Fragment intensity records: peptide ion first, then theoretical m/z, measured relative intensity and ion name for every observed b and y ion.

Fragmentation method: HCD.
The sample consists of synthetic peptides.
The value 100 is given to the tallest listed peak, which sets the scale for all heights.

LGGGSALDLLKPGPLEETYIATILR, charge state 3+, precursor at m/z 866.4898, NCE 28
```text
[171.113:10] b2
[175.119:6] y1
[228.134:9] b3
[285.156:7] b4
[288.203:5] y2
[372.188:9] b5
[443.225:30] b6
[502.335:10] y4
[556.309:21] b7
[573.372:25] y5
[671.336:21] b8
[686.456:26] y6
[709.898:19] y12^2
[784.420:19] b9
[786.935:100] y14^2
[824.451:7] b17^2
[849.519:22] y7
[850.983:71] y15^2
[897.504:19] b10
[907.525:46] y16^2
[950.567:15] y8
[956.507:5] b19^2
[964.067:38] y17^2
[1021.580:87] y18^2
[1025.599:15] b11
[1078.122:67] y19^2
[1079.609:23] y9
[1113.641:35] y20^2
[1157.157:12] y21^2
[1185.668:5] y22^2
[1208.652:8] y10
[1214.178:14] y23^2
[1242.689:16] y24^2
[1572.863:29] y14
```

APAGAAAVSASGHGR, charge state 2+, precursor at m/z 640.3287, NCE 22
```text
[169.097:9] b2
[175.119:2] y1
[232.140:16] y2
[240.134:11] b3
[297.156:20] b4
[368.193:45] b5
[369.199:11] y3
[426.221:22] y4
[439.230:55] b6
[510.267:50] b7
[513.253:21] y5
[520.765:28] y12^2
[556.284:24] y13^2
[584.290:27] y6
[604.810:53] y14^2
[609.336:70] b8
[671.322:100] y7
[696.367:14] b9
[767.405:13] b10
[770.390:64] y8
[841.427:65] y9
[854.437:6] b11
[912.465:50] y10
[983.502:5] y11
[1040.523:9] y12
[1048.517:11] b13
[1111.560:14] y13
```

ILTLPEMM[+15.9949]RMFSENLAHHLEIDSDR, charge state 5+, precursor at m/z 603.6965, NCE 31
```text
[175.119:10] y1
[227.175:31] b2
[246.606:1] y4^2
[328.223:10] b3
[377.178:14] y3
[441.307:2] b4
[473.904:2] y12^3
[492.205:10] y4
[492.741:17] y8^2
[561.270:15] y9^2
[596.789:12] y10^2
[605.289:10] y5
[653.331:4] y11^2
[710.352:9] y12^2
[734.332:11] y6
[739.677:5] y18^3
[774.874:4] y13^2
[783.358:17] y19^3
[818.390:3] y14^2
[826.372:17] y20^3
[847.416:14] y7
[858.723:100] y21^3
[896.417:6] y22^3
[909.110:1] b23^3
[930.100:1] y23^3
[984.474:8] y8
[1121.533:2] y9
[1192.571:1] y10
```

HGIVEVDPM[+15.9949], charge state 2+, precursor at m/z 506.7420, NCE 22
```text
[166.053:5] y1
[195.088:1] b2
[263.106:100] y2
[308.172:3] b3
[318.179:1] b6^2
[375.693:1] b7^2
[378.133:10] y3
[407.240:4] b4
[424.219:2] b8^2
[477.201:1] y4
[536.283:5] b5
[606.244:1] y5
[635.351:12] b6
[750.378:96] b7
[847.431:2] b8
```